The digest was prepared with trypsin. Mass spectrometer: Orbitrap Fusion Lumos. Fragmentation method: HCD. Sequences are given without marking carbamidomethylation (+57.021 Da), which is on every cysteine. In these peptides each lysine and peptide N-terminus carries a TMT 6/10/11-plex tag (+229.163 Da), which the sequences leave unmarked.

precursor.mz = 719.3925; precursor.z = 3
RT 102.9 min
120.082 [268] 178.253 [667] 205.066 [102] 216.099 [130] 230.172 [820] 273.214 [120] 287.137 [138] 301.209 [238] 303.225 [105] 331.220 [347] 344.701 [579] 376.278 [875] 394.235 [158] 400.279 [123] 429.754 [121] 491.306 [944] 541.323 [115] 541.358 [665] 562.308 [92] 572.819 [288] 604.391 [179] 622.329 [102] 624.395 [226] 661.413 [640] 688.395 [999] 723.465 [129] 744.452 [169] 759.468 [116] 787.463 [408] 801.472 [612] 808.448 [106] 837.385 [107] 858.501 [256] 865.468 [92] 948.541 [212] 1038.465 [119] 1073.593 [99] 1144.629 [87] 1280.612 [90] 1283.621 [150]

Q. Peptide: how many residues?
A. Residues: 16.

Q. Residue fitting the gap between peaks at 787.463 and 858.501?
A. The residue matching the gap of 71.038 is alanine (A), residue mass 71.037.

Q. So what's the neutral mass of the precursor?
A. 2155.156 Da; that is (m/z − 1.00728) times 3.

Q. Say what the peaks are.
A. y1+ 376.28 | y2+ 491.31 | y3+ 604.39 | y4+ 661.41 | y5+ 808.45 | y6+ 865.47 | b1+ 331.22 | b3+ 541.36 | b4+ 688.40 | b5+ 787.46 | b6+ 858.50 | b8+ 1073.59 | b9+ 1144.63 | y5-CH4SO+ 744.45 | y6-CH4SO+ 801.47 | y7-CH4SO+ 948.54 | b4-CH4SO+ 624.40 | b5-CH4SO+ 723.47 | a1+ 303.23 | a2+ 400.28 | a5+ 759.47 | int GM(+15.99) 205.07 | int TN 216.10 | int ATN 287.14 | Imm-F 120.08 | tag ion 230.17

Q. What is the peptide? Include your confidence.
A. TPLM(+15.99)VATNAFGM(+15.99)GIDK
Estimated confidence: 0.99

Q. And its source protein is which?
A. DNA helicase RecQ (Dhaf_2928, B8FYM8), residues 280 to 295.

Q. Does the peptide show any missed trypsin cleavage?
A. None.

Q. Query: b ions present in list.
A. b1, b3, b4, b5, b6, b8 and b9.